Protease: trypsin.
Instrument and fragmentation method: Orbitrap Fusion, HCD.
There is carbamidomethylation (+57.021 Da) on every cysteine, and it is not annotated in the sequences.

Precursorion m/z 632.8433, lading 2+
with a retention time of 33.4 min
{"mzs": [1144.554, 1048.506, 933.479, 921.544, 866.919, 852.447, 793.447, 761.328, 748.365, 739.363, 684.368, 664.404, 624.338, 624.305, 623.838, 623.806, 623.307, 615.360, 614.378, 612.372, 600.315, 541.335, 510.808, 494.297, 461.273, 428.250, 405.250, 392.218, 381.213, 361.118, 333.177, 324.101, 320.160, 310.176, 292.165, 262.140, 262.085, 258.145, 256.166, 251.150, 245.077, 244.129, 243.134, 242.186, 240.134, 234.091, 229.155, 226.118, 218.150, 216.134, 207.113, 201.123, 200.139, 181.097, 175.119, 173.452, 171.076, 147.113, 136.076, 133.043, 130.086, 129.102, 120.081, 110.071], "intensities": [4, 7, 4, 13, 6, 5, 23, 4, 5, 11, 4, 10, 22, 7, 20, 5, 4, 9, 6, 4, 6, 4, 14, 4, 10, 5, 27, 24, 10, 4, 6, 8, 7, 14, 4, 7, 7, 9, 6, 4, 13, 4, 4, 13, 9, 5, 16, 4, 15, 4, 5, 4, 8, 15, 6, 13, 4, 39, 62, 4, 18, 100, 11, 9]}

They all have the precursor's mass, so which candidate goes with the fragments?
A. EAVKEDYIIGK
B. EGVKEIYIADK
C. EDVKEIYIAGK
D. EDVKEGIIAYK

EDVKEGIIAYK, labeled D.

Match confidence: confident
Assigned peaks: 129.102 y1-H2O | 136.076 Y immonium | 147.113 y1 | 793.447 y7 | 624.338 precursor-H2O^2 M+1 | 623.838 precursor-H2O^2 | 130.086 y1-NH3 | 310.176 y2 | 510.808 y9^2 | 245.077 b2 | 921.544 y8 | 381.213 y3 | 664.404 y6 | 461.273 y8^2 | 428.250 internal-KEGI | 494.297 y4 | 292.165 y2-H2O